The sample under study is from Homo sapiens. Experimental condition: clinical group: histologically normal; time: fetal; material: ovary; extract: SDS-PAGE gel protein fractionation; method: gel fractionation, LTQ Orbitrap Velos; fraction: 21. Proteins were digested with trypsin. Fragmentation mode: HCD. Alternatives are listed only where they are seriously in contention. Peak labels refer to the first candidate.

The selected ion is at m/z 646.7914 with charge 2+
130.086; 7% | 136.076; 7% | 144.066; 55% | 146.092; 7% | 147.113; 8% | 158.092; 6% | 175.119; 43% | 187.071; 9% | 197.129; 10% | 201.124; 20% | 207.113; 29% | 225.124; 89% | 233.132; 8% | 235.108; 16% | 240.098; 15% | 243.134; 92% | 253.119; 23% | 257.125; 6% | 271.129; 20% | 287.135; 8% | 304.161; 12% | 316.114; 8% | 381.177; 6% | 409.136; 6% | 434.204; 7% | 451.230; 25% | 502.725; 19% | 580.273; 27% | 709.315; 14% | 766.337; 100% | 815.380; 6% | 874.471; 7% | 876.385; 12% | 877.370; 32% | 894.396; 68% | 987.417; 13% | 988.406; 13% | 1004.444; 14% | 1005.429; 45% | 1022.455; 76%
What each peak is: a1 = 144.066 | y1-17 = 158.092 | y1 = 175.119 | internal GE = 187.071 | a2 = 243.134 | b2-18 = 253.119 | internal QQ = 257.125 | b2 = 271.129 | y2-17 = 287.135 | y2 = 304.161 | internal GEE = 316.114 | b3-18 = 381.177 | y3-17 = 434.204 | y3 = 451.230 | y8-18^2 = 502.725 | y4 = 580.273 | y5 = 709.315 | y6 = 766.337 | y7-18 = 876.385 | y7-17 = 877.370 | y7 = 894.396 | y8-18 = 1004.444 | y8-17 = 1005.429 | y8 = 1022.455
Likeliest peptide: [+42.0106]-EVQQGEEFER, 99%
Mods: acetylation on the N-terminus; Formula: C54H81N15O22; Error: +0.1 ppm; Source protein: Adenylate kinase isoenzyme 1 (AK1, P00568); Taxon: Homo sapiens